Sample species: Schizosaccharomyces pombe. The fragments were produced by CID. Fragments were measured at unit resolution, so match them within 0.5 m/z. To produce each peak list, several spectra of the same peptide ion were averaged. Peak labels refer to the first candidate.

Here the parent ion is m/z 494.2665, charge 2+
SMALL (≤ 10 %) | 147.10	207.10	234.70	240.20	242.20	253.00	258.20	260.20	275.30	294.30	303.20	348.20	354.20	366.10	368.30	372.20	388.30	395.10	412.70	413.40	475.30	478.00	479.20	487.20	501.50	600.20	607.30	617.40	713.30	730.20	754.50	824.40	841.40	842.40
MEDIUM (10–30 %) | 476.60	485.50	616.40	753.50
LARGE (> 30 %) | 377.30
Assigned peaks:
mz,ion
207.10,a_2
372.20,b_3
377.30,y_6²⁺
388.30,y_3
485.50,precursor-H2O²⁺
487.20,b_4
501.50,y_4
600.20,b_5
616.40,y_5
617.40,y_5+i
713.30,b_6
753.50,y_6
754.50,y_6+i
841.40,b_7
842.40,b_7+i
Top hit: YAHDILQK
Conf.: 99%
Modifications: none; Formula: C45H70N12O13; Share of listed intensity explained: 70%; Source protein: DNA-directed RNA polymerase II subunit RPB2 (rpb2, Q02061); Location: 337-344; Organism: Schizosaccharomyces pombe